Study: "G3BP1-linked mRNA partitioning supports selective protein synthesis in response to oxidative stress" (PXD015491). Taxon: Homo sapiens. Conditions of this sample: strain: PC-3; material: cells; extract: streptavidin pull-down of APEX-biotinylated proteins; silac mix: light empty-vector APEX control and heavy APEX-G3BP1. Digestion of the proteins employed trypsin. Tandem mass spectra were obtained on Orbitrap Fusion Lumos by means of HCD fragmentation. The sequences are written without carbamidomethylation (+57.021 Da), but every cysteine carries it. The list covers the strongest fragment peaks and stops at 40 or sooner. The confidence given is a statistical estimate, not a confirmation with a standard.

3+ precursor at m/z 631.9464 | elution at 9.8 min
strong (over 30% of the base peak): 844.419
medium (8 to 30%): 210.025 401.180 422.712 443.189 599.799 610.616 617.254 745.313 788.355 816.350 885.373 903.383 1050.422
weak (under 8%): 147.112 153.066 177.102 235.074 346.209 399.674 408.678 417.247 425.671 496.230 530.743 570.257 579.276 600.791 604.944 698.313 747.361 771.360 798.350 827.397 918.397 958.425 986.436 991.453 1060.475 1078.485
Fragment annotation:
844.419: y8
422.712: y8^2
816.350: b7
885.373: b8-H2O
610.616: prec-CH4SO^3
745.313: b6
617.254: b5
903.383: b8
1050.422: b9
443.189: b8-H2O^2
788.355: a7
401.180: b3
747.361: y7
827.397: y8-NH3
417.247: y4
147.112: y1
991.453: y9
346.209: y3
530.743: y10-H2O^2
1060.475: y10-H2O
570.257: int. PDNTAA
408.678: b7^2
399.674: b7-H2O^2
235.074: int. SM[+15.9949]
496.230: y9^2
1078.485: y10
Rank 1: ERN[+0.9840]TDQASM[+15.9949]PDNTAAQK
Est. probability: 95%
Mods: deamidation on N3 and oxidation on M9; Elemental formula: C73H120N24O33S; Backbone bonds with an ion: 10 of 16; Observed mass: 1892.817 Da; Residues whose order the peaks leave open: E1-N3, T4-D5, D11-T13, A15-Q16